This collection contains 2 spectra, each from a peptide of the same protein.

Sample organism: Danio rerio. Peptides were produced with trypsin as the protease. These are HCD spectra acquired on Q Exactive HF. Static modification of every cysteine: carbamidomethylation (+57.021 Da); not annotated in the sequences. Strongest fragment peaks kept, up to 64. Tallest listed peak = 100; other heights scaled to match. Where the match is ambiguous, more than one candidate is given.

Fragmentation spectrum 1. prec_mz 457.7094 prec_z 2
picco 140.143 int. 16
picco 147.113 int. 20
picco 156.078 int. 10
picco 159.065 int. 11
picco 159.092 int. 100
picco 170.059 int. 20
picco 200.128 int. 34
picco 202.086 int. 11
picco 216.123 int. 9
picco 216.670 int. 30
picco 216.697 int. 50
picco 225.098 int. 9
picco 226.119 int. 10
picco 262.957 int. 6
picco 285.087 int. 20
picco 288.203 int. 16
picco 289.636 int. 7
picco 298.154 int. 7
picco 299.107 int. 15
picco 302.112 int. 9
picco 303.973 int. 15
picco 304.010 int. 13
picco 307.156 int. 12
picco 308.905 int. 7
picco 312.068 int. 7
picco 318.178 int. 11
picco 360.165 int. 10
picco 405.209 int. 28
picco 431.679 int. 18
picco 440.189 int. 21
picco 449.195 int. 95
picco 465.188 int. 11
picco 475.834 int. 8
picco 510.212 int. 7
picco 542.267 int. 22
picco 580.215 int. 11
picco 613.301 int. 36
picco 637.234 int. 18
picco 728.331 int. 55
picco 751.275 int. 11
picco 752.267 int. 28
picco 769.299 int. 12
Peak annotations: 147.113 = y1 | 159.092 = immonium W | 225.098 = int HS | 298.154 = y6-H2O²⁺ | 302.112 = b2 | 307.156 = y6²⁺ | 318.178 = y3 | 405.209 = y4 | 449.195 = parent-NH3²⁺ | 510.212 = b4 | 542.267 = y5 | 613.301 = y6 | 728.331 = y7 | 751.275 = b7-NH3
Sequences that fit:
- WDAHSGNK (99%)

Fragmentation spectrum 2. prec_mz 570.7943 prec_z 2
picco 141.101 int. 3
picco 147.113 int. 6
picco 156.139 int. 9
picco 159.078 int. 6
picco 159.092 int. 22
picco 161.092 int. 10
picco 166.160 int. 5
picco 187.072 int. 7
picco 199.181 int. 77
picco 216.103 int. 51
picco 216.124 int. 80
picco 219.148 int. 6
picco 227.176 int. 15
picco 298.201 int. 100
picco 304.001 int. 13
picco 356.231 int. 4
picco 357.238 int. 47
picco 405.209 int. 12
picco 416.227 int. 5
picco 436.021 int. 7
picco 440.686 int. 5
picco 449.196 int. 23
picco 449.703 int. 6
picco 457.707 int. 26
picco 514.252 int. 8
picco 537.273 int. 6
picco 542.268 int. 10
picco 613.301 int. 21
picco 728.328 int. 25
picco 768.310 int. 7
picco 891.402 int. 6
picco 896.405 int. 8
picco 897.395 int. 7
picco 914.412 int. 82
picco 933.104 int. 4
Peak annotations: 147.113 = y1 | 159.078 = int DA-CO | 159.092 = immonium W | 187.072 = int DA | 199.181 = a2 | 227.176 = b2 | 405.209 = y4 | 449.196 = y8-NH3²⁺ | 457.707 = y8²⁺ | 514.252 = y9²⁺ | 542.268 = y5 | 613.301 = y6 | 728.328 = y7 | 896.405 = y8-H2O | 914.412 = y8
Sequences that fit:
- LIWDAHSGNK (99%)

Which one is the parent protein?
Guanine nucleotide-binding protein G(I)/G(S)/G(T) subunit beta-3b isoform X1 (gnb3b, A0AC58HXX6).

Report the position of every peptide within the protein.
LIWDAHSGNK (80-89), WDAHSGNK (82-89).

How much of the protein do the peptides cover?
Covered: 10 of 338 residues = 3%.